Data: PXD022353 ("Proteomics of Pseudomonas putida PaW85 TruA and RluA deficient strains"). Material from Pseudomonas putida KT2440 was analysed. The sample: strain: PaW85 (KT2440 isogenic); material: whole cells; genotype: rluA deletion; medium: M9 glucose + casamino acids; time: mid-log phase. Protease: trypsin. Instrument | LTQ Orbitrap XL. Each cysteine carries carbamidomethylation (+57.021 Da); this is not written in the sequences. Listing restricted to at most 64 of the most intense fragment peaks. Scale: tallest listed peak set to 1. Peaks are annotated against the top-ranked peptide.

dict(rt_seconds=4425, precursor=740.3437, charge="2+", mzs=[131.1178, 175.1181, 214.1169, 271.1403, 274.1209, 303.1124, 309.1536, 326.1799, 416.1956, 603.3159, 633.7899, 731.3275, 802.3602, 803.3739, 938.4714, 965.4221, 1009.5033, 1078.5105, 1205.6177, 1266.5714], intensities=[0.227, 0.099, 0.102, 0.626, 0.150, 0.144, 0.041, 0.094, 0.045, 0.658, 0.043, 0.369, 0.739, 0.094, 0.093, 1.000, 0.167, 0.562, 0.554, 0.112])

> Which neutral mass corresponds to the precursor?
Computed: 1478.673 Da. Method: (m/z − 1.00728) × 2.

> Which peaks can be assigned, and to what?
y1: 175.12
y6: 731.33
y7: 802.36
y8: 965.42
y9: 1078.51
y11: 1266.57
y11^2: 633.79
b2: 214.12
b3: 271.14
internal NGM: 303.11
internal NGML: 416.20

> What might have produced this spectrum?
1) VNGMLYACTAHSR [0.99]

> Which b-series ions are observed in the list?
b2 and b3.

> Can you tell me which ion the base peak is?
m/z 965.4221 corresponds to y8, i.e. the last 8 residues (YACTAHSR), charge 1+.

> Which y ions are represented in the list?
y1, y6, y7, y8, y9 and y11.